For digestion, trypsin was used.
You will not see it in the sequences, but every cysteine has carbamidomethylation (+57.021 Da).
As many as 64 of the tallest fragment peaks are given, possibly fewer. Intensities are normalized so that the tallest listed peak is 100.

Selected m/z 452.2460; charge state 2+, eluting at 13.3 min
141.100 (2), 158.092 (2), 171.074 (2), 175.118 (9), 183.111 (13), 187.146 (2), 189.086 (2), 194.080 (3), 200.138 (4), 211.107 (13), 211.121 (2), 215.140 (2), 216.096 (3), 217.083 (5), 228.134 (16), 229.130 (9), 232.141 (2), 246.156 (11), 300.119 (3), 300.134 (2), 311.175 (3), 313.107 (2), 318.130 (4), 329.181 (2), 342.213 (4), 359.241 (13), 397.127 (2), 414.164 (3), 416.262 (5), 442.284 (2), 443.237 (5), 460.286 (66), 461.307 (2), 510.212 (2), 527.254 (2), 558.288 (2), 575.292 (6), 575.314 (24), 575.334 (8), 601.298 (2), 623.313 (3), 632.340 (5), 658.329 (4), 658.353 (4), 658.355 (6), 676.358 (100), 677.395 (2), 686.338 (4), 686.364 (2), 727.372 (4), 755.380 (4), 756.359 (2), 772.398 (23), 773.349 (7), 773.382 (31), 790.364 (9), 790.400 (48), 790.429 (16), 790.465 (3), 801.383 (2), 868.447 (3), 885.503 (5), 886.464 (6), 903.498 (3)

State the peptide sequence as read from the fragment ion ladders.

Charge 2+ and m/z 452.2460 put the neutral mass of the precursor at 902.477 Da.

y ladder, starting at 19.018 for water plus a proton, read from the C-terminus:
y1 175.118: +156.100 = R
y2 246.156: +71.038 = A
y3 359.241: +113.085 = L/I
y4 460.286: +101.045 = T
y5 575.314: +115.028 = D
y6 676.358: +101.044 = T
y7 790.400: +114.042 = N
The whole peptide (MH+) lies 113.08 above the last y ion, matching L/I

b series, N-terminal end first, starting from the mass of a proton (1.007):
b2 228.134: +227.127 = a mass that would fit A + R, or L/I + N, or Q + V
b3 329.181: +101.047 = T

We match the spectrum to LNTDTLAR, calculated mass 902.482 Da. The mass differences alone cannot distinguish L from I.

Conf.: high
Ions assigned: 175.118 y1, 246.156 y2, 359.241 y3, 460.286 y4, 575.314 y5, 676.358 y6, 790.400 y7, 228.134 b2, 329.181 b3, 158.092 y1-NH3, 229.130 y2-NH3, 342.213 y3-NH3, 558.288 y5-NH3, 658.353 y6-H2O, 772.398 y7-H2O, 773.382 y7-NH3, 211.107 b2-NH3, 311.175 b3-H2O, 200.138 a2, 443.237 prec-H2O^2+, 187.146 internal TL-CO, 189.086 internal TD-CO, 215.140 internal TL, 216.096 internal NT, 217.083 internal TD, 300.119 internal TDT-H2O, 318.130 internal TDT